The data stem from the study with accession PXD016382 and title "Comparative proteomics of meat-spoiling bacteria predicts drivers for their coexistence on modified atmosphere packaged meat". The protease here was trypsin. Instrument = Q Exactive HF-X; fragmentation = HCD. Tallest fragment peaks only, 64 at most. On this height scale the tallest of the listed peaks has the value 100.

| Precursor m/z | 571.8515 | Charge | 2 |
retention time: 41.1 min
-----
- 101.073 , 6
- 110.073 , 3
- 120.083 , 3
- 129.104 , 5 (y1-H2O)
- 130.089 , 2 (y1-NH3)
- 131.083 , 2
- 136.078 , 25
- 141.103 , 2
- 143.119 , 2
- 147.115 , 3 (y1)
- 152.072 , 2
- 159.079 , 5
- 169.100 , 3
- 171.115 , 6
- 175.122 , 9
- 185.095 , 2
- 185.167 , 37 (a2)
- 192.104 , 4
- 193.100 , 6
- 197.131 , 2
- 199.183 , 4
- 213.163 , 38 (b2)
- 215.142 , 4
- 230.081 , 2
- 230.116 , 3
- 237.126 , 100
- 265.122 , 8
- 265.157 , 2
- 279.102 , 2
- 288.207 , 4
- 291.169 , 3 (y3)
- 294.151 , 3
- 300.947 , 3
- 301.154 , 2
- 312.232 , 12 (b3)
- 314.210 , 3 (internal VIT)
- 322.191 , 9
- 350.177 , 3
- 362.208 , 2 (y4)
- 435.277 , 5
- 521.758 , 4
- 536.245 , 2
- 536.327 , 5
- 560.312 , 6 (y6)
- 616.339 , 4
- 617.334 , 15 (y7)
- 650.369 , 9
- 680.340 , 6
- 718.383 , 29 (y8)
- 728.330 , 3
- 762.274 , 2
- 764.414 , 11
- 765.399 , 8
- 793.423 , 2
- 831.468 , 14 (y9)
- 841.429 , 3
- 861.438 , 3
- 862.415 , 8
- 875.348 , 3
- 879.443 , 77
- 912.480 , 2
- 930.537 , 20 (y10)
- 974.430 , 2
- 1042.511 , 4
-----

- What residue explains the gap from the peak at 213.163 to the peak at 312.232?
  Taking the difference yields 99.069, in agreement with valine (V), residue mass 99.068.

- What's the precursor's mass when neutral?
  The calculation (m/z − 1.00728) × 2 returns 1141.688 Da.

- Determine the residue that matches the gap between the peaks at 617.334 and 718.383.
  The two peaks differ by 101.049; this matches threonine (T), residue mass 101.048.

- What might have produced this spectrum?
  LVVITGPTASGK
Confidence in the match: very strong
Also possible: none